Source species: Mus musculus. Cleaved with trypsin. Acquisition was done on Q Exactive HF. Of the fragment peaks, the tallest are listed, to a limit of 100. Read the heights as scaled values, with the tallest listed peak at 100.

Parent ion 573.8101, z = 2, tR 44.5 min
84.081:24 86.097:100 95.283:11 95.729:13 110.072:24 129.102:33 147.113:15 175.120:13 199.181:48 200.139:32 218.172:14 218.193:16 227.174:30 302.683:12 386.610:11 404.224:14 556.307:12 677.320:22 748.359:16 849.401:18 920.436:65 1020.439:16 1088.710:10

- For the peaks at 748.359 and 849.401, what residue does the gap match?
  The step is 101.042; threonine (T) has residue mass 101.048 and matches it.

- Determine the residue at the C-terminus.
  The residue is arginine (R).

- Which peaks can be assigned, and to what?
  imm(L/I) = 86.097 | y1 = 175.120 | a2 = 199.181 | b2 = 227.174 | y4 = 404.224 | y7 = 677.320 | y8 = 748.359 | y9 = 849.401 | y10 = 920.436

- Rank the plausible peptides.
  LIATASADGTAR, 99%